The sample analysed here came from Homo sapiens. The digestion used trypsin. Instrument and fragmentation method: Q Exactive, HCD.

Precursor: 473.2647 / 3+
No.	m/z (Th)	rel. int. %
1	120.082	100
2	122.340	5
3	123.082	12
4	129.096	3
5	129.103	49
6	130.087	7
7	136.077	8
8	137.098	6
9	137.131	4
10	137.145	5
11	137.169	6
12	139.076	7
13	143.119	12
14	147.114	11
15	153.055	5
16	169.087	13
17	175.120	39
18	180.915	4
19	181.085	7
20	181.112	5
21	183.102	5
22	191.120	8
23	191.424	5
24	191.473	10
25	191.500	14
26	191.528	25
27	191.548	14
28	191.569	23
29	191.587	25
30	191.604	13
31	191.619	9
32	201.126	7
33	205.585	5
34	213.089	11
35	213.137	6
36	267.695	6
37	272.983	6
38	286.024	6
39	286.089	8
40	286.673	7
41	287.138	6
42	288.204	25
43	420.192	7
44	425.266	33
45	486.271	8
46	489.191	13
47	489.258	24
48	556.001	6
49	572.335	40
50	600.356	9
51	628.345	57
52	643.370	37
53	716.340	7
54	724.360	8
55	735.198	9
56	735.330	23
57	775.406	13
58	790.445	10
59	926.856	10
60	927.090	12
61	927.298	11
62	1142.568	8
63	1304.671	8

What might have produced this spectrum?
LRGETAFAFHLR - 0.99

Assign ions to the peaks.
{"120.082": "imm. F", "175.120": "y1", "213.137": "y3^2+", "286.673": "y4^2+", "288.204": "y2", "425.266": "y3", "572.335": "y4", "628.345": "b6", "643.370": "y5", "775.406": "b7", "790.445": "y6", "1304.671": "y11"}

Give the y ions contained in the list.
y1, y2, y3, y4, y5, y6 and y11.